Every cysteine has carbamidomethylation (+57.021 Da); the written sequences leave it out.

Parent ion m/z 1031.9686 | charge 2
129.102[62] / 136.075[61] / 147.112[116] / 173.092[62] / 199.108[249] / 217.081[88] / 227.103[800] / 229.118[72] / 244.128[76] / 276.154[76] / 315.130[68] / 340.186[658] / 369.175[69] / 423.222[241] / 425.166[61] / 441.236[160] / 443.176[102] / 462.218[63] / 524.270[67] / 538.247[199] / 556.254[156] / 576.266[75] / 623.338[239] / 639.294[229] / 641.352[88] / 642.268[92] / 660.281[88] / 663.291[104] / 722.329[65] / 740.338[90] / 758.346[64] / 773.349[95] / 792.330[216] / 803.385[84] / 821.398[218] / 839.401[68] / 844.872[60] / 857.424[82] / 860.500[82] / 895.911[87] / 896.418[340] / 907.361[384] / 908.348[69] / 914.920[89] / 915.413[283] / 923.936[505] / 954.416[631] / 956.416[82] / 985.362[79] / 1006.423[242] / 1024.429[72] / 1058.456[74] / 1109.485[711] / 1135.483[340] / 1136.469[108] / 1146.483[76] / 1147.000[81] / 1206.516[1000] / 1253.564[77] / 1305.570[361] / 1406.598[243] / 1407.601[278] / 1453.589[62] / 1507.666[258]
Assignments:
- y1, 147.112
- y2, 276.154
- y4, 462.218
- y5, 576.266
- y6, 663.291
- y7, 792.330
- y8, 907.361
- y9, 1006.423
- y10, 1135.483
- y11, 1206.516
- y12, 1305.570
- y14, 1507.666
- y17++, 923.936
- b2, 217.081
- b4, 443.176
- b5, 556.254
- b7, 758.346
- b8, 857.424
- y1-H2O, 129.102
- y17-H2O++, 914.920
- y17-NH3++, 915.413
- b4-H2O, 425.166
- b5-H2O, 538.247
- b6-H2O, 639.294
- b7-H2O, 740.338
- b8-H2O, 839.401
- internal-EP-CO, 199.108
- internal-EP, 227.103
- internal-EV, 229.118
- internal-PEL, 340.186
- internal-PELT, 441.236
- internal-PELTTV, 641.352
Candidate: SEPELTTVAEVDESNGEEK
Assignment confidence: confident
Modifications: none | Bond coverage: 14 of 18 | Source protein: Pleckstrin homology domain-containing family A member 5 (PLEKHA5, Q9HAU0) | Location: 809-827 | Order not shown by the fragments: S1-E2, P3-E4, G16-E17

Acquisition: Organism of origin: Homo sapiens. Conditions of this sample: material: colorectal tissue, microdissected cells (FFPE); clinical group: adenoma. Proteins were subjected to digestion with trypsin. Ion dissociation was performed by HCD.